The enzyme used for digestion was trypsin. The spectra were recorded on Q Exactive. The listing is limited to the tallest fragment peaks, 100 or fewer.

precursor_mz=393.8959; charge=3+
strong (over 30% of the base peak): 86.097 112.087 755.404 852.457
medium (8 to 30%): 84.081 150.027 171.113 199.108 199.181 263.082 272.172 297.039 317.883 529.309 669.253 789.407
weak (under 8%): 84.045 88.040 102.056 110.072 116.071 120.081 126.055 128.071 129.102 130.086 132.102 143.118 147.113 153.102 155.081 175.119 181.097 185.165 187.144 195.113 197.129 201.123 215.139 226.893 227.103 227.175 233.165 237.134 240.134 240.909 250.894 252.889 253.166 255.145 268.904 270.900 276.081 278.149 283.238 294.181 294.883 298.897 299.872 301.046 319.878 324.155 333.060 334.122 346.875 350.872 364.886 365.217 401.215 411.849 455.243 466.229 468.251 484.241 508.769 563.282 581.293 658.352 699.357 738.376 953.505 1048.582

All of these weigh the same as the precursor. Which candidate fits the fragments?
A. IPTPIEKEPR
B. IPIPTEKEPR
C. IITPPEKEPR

C; IITPPEKEPR.

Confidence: high
Ions assigned:
  84.045 Imm-E-H2O
  84.081 Imm-K-NH3
  86.097 Imm-L/I
  102.056 Imm-E
  112.087 Imm-R-NH3
  171.113 internal-TP-CO
  175.119 y1
  181.097 internal-TP-H2O
  187.144 internal-IT-CO
  195.113 internal-PP
  197.129 internal-IT-H2O
  199.108 internal-TP
  199.181 a2
  215.139 internal-IT
  227.103 internal-PE
  227.175 b2
  255.145 y2-NH3
  272.172 y2
  324.155 internal-PPE
  401.215 y3
  468.251 y8-H2O^2
  484.241 internal-PEKE
  529.309 y4
  581.293 internal-PPEKE
  658.352 y5
  738.376 y6-NH3
  755.404 y6
  852.457 y7
  953.505 y8
  1048.582 y9-H2O